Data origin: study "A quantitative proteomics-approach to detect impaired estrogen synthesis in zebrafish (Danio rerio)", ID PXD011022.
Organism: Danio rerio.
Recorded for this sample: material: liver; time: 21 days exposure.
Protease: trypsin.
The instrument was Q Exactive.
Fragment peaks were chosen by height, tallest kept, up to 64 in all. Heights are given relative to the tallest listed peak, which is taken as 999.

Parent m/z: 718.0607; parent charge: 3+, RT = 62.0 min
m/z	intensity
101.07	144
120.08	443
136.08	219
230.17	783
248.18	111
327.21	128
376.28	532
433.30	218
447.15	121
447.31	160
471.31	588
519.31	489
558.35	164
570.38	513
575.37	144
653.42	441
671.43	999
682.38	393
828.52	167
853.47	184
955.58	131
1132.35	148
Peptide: (+229.16)-GALVTVGQLAC(+57.02)YDQAK(+229.16)
ID confidence: 99%
Mods: a TMT 6/10/11-plex tag on the N-terminus, carbamidomethylation on C11 and a TMT 6/10/11-plex tag on K16
Formula: C89[13C]8H160N22[15N]2O28S
Error: -7.5 ppm
Share of listed intensity explained: 69%
Bond coverage: 8 of 15
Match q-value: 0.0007
Source protein: Mitochondrial dicarboxylate carrier (slc25a10b, Q7ZWA7)
Organism: Danio rerio
Precursor neutral mass: 2151.160 Da
Fragment annotation:
imm Q: 101.07
imm Y: 136.08
tag ion: 230.17
y1: 376.28
y2: 447.31
b3: 471.31
y3-NH3: 558.35
b4: 570.38
y3: 575.37
b5-H2O: 653.42
b5: 671.43
y5: 853.47
b8: 955.58